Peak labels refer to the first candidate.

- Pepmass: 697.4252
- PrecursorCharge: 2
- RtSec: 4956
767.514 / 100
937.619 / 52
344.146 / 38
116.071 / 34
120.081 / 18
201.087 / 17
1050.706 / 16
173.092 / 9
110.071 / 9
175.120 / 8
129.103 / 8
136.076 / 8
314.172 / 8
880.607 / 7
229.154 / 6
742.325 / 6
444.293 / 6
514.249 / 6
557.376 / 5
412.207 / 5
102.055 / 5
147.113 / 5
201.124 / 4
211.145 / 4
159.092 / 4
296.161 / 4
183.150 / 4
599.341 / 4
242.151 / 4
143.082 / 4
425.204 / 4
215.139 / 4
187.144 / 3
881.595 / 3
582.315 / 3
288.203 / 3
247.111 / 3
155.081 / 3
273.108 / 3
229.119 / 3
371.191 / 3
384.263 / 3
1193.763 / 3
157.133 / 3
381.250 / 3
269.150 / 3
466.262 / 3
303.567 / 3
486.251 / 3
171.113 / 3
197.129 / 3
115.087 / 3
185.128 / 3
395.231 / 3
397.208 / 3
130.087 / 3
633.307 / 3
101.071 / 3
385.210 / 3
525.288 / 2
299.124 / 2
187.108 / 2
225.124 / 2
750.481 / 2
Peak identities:
- 102.055: immonium E
- 171.113: int LG
- 173.092: a2
- 175.120: y1
- 183.150: int LP-CO
- 201.087: b2
- 211.145: int LP
- 273.108: int EE(me)
- 288.203: y2
- 296.161: int E(me)LG-H2O
- 314.172: int E(me)LG
- 344.146: b3
- 381.250: int LGLP
- 384.263: y7^2+
- 444.293: y4
- 514.249: b5
- 557.376: y5
- 750.481: y7-NH3
- 767.514: y7
- 937.619: y9
- 1050.706: y10
- 1193.763: y11
Likeliest peptide: AEE(me)LGLPILGVLR
P(correct): 0.90
Close rivals: none found
Chemical formula: C64H112N16O18
Monoisotopic mass: 1392.8341 Da
Matched intensity: 60%
Backbone bonds with an ion: 9 of 12
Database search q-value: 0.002
Organism: Bos taurus

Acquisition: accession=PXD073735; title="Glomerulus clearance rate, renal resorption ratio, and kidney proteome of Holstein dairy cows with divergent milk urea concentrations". Sample source (organism): Bos taurus. Experimental condition: strain: German Holstein; material: kidney cortex and medulla; medium: total mixed ration, 15% crude protein. Proteolysis: trypsin. The instrument in this experiment was Q Exactive HF.